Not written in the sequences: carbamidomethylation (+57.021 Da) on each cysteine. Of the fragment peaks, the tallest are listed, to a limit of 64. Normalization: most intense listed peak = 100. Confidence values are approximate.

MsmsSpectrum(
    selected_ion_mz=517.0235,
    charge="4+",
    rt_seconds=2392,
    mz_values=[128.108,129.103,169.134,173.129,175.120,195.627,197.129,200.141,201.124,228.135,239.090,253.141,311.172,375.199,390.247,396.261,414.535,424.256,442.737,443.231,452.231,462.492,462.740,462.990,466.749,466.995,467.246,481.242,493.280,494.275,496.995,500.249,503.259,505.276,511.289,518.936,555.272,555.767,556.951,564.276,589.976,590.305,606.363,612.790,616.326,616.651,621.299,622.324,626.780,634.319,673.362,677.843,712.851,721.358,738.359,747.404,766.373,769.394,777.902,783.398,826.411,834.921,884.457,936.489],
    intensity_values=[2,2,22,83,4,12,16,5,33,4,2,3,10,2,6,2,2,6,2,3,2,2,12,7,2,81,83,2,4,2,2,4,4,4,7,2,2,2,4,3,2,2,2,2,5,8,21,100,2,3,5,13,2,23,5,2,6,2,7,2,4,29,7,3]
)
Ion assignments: 175.120 y1, 390.247 y3, 195.627 y3(2+), 505.276 y4, 253.141 y4(2+), 634.319 y5, 747.404 y6, 884.457 y7, 442.737 y7(2+), 500.249 y8(2+), 564.276 y9(2+), 621.299 y10(2+), 414.535 y10(3+), 677.843 y11(2+), 452.231 y11(3+), 721.358 y12(2+), 481.242 y12(3+), 777.902 y13(2+), 518.936 y13(3+), 834.921 y14(2+), 556.951 y14(3+), 589.976 y15(3+), 622.324 y16(3+), 466.995 y16(4+), 201.124 b2, 511.289 b5, 555.272 y9-18(2+), 555.767 y9-17(2+), 612.790 y10-17(2+), 712.851 y12-17(2+), 769.394 y13-17(2+), 826.411 y14-17(2+), 493.280 b5-18, 606.363 b6-18, 173.129 a2, 169.134 int. VP-28, 197.129 int. VP, 200.141 int. NL-28, 228.135 int. NL, 311.172 int. PVN, 424.256 int. PVNL, 467.246 y16(4+) iso1, 590.305 y15(3+) iso1
Sequences that fit:
1) TVPVNLSLNQDHLEN(deam)SKR (prob. 0.99)
PTMs: deamidation on N15
Formula: C87H145N27O31
Calculated monoisotopic mass: 2064.0600 Da
Cleavages seen: 15 of 17
Species: Homo sapiens

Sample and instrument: The sample comes from Homo sapiens. Proteins were subjected to digestion with trypsin. Ions fragmented via HCD.